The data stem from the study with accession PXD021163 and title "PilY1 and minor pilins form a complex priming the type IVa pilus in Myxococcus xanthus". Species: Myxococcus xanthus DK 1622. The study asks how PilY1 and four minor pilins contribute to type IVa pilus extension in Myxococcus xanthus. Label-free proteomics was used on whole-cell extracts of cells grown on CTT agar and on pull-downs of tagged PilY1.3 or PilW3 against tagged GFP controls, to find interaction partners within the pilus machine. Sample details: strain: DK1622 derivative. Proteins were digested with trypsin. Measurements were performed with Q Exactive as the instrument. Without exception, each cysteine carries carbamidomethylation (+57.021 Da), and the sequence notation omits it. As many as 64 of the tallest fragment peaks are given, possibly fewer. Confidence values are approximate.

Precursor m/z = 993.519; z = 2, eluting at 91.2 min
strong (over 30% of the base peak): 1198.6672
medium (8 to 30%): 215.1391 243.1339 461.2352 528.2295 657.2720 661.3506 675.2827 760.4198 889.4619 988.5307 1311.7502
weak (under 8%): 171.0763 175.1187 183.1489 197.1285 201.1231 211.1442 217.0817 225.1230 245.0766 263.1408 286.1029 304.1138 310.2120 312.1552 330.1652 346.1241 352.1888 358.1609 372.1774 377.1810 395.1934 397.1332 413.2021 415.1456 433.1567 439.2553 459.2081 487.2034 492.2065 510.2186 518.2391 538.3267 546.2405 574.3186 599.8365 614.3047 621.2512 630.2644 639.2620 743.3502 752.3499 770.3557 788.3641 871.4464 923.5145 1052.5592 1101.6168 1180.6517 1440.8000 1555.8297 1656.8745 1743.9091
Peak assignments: 461.2352: y5 | 574.3186: y6 +L | 661.3506: y7 +S | 760.4198: y8 +V | 889.4619: y9 +E | 988.5307: y10 +V | 1101.6168: y11 +L | 1198.6672: y12 +P | 599.8365: y12^2 | 1311.7502: y13 +L | 1440.8000: y14 +E | 1555.8297: y15 +D | 1656.8745: y16 +T | 1743.9091: y17 +S | 243.1339: b2 +EL | 330.1652: b3 +S | 546.2405: b5 +TD | 675.2827: b6 +E | 788.3641: b7 +L | 871.4464: y9-18 | 1180.6517: y12-18 | 225.1230: b2-18 | 312.1552: b3-18 | 413.2021: b4-18 | 528.2295: b5-18 | 657.2720: b6-18 | 770.3557: b7-18 | 215.1391: a2 | 183.1489: int(LP-28) | 201.1231: int(LS) | 211.1442: int(LP) | 217.0817: int(TD) | 245.0766: int(DE) | 286.1029: int(STD-18) | 304.1138: int(STD) | 310.2120: int(PLV) | 346.1241: int(TDE) | 358.1609: int(DEL) | 433.1567: int(STDE) | 439.2553: int(PLVE) | 459.2081: int(TDEL) | 538.3267: int(PLVEV)
Possible sequences:
  ELSTDELPLVEVSLGGAEK (near certain)
Elemental formula: C86H144N20O33; Matched intensity: 83%; Bond coverage: 13 of 18; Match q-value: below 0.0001; Residues the ladder does not order: E1-L2, G15-K19